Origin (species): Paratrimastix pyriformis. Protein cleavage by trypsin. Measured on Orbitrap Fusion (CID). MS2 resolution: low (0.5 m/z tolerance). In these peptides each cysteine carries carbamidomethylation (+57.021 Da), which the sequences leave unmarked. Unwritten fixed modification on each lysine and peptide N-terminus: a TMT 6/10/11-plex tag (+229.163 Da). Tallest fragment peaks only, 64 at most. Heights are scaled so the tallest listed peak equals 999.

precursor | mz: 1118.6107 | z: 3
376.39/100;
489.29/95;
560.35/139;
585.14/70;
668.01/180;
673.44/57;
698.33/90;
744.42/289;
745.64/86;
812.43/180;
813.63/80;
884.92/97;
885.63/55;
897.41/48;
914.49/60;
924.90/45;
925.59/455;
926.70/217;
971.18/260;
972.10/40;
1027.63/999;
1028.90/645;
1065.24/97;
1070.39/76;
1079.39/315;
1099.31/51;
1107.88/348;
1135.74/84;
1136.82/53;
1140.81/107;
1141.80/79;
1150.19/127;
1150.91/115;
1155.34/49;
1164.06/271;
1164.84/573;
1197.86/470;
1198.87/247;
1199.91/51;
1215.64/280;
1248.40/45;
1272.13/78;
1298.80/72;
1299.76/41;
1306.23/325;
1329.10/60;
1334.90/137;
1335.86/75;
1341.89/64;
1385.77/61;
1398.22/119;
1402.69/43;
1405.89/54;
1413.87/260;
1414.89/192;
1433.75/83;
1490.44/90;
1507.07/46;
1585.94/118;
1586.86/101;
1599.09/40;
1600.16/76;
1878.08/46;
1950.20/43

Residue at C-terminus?
K = lysine.

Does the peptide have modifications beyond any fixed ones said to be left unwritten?
No, none.

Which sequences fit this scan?
LNQLNLPLYDGDYEAAHGLPADAIALK
Assignment confidence: 0.99
Other possibilities: none in contention

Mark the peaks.
y8 at 1027.63; y18^2+ at 1028.90; y10 at 1197.86; b6 at 925.59; b18^2+ at 1107.88; b17^2+ at 1079.39; y5 at 744.42; b19^2+ at 1164.06; y17^2+ at 971.18; b10 at 1413.87; y10 M+1 at 1198.87; b6 M+1 at 926.70; b10 M+1 at 1414.89; y11^2+ at 668.01; b5 at 812.43; y3 at 560.35; y11 at 1334.90; b12 at 1585.94; y9 at 1140.81; b12 M+1 at 1586.86; y1 at 376.39; y15^2+ at 884.92; y2 at 489.29; b4 at 698.33; b8 at 1135.74; y9 M+1 at 1141.80; y22^2+ at 1272.13; y11 M+1 at 1335.86; b9 at 1298.80; y23^2+ at 1329.10; y4 at 673.44; y12 at 1405.89; b8 M+1 at 1136.82; b19-18^2+ at 1155.34; b14 at 1878.08; b21^2+ at 1248.40; b9 M+1 at 1299.76

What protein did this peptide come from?
NADPH-dependent oxidoreductase (PAPYR_896, A0ABQ8UXJ1), residues 40 to 66.

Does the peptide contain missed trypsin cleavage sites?
Count: 0.